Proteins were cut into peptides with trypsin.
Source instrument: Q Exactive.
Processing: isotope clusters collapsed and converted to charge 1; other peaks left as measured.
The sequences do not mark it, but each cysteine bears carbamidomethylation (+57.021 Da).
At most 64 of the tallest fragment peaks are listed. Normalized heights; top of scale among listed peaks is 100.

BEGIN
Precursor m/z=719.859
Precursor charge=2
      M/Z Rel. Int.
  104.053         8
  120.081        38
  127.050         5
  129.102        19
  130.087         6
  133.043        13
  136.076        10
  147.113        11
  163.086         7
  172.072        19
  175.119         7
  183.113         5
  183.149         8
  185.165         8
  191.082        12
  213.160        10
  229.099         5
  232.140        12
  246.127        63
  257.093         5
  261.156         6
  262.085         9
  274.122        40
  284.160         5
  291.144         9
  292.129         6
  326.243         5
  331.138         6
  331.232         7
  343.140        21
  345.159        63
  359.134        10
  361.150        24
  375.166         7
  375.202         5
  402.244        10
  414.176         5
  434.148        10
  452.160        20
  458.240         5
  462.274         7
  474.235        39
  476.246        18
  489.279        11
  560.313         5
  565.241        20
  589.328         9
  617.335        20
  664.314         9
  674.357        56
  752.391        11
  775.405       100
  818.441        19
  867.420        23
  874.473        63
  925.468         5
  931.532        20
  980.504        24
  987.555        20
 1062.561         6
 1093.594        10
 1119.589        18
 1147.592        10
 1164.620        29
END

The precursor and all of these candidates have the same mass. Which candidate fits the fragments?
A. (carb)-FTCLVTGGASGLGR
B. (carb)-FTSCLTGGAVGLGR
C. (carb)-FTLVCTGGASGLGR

A, which is (carb)-FTCLVTGGASGLGR. Matching b and y ions: 16 for A, 6 for B and 12 for C.

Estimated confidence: probable, 90%
What each peak is: 775.405 (y9), 874.473 (y10), 674.357 (y8), 274.122 (b2-H2O), 474.235 (internal TCLV), 120.081 (F immonium), 452.160 (b3), 565.241 (b4), 987.555 (y11), 617.335 (y7), 133.043 (C(cam) immonium), 191.082 (b1), 232.140 (y2), 489.279 (y5), 434.148 (b3-H2O), 1147.592 (y12), 402.244 (y4), 213.160 (internal LV), 664.314 (b5), 262.085 (internal TC), 185.165 (internal LV-CO), 163.086 (a1), 175.119 (y1), 292.129 (b2), 560.313 (y6)